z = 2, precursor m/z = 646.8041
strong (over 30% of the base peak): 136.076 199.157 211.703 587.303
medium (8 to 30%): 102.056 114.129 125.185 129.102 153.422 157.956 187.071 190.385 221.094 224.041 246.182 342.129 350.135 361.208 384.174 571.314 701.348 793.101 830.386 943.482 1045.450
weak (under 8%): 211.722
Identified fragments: 102.056 -> immonium E, 129.102 -> y(1)-18, 136.076 -> immonium Y, 187.071 -> internal-GE, 221.094 -> b(2), 246.182 -> y(2), 342.129 -> internal-PED, 350.135 -> b(3), 361.208 -> y(3), 587.303 -> y(5), 701.348 -> y(6), 830.386 -> y(7), 943.482 -> y(8)
Peptide matches:
1. YGELENPEDVK - near certain
Precursor error: +0.3 ppm
Backbone bonds with an ion: 7 of 10
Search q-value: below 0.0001
Protein match: Uncharacterized protein YxjH (yxjH, P42319)
Precursor neutral mass: 1291.594 Da
Order not fixed by the main ion series: Y1-G2, P7-E8, V10-K11

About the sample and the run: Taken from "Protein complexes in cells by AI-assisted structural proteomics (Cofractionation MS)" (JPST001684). The sample derives from Bacillus subtilis subsp. subtilis str. 168. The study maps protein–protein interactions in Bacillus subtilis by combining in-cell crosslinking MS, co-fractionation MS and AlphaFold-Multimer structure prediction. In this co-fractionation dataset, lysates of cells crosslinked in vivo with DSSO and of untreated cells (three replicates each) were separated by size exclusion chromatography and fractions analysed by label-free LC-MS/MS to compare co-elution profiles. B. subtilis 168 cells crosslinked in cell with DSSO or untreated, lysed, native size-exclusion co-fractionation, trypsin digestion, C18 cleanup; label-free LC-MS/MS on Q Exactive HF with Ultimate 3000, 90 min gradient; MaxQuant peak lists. The proteins had been digested by trypsin.